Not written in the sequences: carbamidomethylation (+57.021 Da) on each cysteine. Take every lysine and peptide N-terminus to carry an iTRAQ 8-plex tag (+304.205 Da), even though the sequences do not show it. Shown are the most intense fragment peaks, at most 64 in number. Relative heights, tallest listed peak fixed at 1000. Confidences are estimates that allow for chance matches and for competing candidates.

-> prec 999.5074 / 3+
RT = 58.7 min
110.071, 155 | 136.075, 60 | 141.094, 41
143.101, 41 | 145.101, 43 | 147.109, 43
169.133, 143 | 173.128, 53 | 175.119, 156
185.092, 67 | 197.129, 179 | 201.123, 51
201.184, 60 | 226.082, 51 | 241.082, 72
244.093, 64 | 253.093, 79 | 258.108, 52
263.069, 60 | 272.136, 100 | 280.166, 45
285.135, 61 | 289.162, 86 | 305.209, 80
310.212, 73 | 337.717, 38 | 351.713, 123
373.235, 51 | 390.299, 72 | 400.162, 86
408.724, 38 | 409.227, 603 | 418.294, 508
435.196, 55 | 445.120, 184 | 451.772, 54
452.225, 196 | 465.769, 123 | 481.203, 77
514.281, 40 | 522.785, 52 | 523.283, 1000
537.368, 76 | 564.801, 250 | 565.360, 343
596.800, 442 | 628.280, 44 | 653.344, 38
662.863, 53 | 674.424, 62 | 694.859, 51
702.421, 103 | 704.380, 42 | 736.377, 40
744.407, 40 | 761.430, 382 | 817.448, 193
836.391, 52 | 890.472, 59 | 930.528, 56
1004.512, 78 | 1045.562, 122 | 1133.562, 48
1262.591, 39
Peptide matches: {"IFHDLDM[Oxidation]LTTVQEENEPVIYNR": "highly likely"}
PTMs: oxidation on M7
Molecular formula: C125[13C]7H206N33[15N]O43S
Theoretical neutral mass: 2995.4904 Da
Intensity explained: 83%
Bond coverage: 16 of 21
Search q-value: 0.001
Source protein: Serine beta-lactamase-like protein LACTB, mitochondrial (Lactb, D3ZFJ6)
Precursor neutral mass: 2995.500 Da
Ions assigned: 110.071 imm. H | 136.075 imm. Y | 169.133 int(PV-CO) | 173.128 int(TV-CO) | 175.119 y1 | 197.129 int(PV) | 201.123 int(TV) | 226.082 int(EN-H2O) | 244.093 int(EN) | 253.093 int(HD) | 258.108 int(QE) | 263.069 int(DM[Oxidation]) | 272.136 y2-NH3 | 285.135 int(FH) | 289.162 y2 | 305.209 whole tag | 310.212 int(PVI) | 351.713 b3(2+) | 390.299 a1 | 400.162 int(FHD) | 409.227 b4(2+) | 418.294 b1 | 435.196 y3-NH3 | 452.225 y3 | 465.769 b5(2+) | 481.203 int(HDLD) | 514.281 b6-H2O(2+) | 523.283 b6(2+) | 537.368 a2 | 565.360 b2 | 596.800 b7(2+) | 653.344 b8(2+) | 674.424 a3 | 694.859 b9-H2O(2+) | 702.421 b3 | 744.407 y6-NH3 | 761.430 y6 | 817.448 b4 | 890.472 y7 | 930.528 b5 | 1004.512 y8 | 1045.562 b6 | 1133.562 y9 | 1262.591 y10

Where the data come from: The sample was obtained from Rattus rattus. Conditions of this sample: material: INS-1E insulinoma cells; strain: INS-1E. The digesting enzyme was trypsin. Recorded with HCD fragmentation (instrument: LTQ Orbitrap Velos).